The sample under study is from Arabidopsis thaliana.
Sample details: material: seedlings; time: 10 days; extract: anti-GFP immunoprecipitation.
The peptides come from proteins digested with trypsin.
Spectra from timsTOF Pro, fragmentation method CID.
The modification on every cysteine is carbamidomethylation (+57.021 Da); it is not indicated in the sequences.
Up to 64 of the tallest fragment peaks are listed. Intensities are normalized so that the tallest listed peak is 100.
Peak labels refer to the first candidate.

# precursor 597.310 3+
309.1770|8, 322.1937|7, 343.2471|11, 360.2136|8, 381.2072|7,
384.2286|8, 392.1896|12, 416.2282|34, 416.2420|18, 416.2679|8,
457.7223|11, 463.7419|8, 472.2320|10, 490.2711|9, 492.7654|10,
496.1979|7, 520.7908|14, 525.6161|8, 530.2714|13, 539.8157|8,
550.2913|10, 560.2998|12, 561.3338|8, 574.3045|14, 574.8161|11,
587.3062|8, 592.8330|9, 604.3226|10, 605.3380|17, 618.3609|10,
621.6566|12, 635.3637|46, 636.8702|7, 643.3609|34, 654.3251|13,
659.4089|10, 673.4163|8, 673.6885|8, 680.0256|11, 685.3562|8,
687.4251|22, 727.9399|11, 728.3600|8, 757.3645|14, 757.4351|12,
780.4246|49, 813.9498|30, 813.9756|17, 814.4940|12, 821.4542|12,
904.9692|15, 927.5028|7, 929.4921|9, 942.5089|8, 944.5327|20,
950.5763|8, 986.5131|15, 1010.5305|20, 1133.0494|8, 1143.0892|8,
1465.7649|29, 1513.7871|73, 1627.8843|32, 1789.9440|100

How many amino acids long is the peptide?
The peptide is 15 residues long.

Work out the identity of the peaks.
416.23 is y4; 530.27 is y5 +N; 643.36 is y6 +L; 780.42 is y7 +H; 927.50 is y8 +F; 520.79 is y9++ +I; 635.36 is y11++ +KT; 1513.79 is y13 +DE; 813.95 is y14++ +L; 392.19 is b3 +YLD; 1010.53 is b8; 574.30 is b9++ +H; 1789.94 is prec

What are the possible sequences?
YLDEKTIFHLNPSGR
Confidence in the match: secure
Competing matches: -

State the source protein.
S-adenosylmethionine synthase 4 (METK4, Q9LUT2), residues 223 to 237 (shared; other genes: 2).

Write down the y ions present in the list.
y4, y5, y6, y7, y8, y9, y11, y13 and y14.

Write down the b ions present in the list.
b3, b8 and b9.

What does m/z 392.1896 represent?
m/z 392.1896 is b3: the first 3 residues (YLD), charge 1+.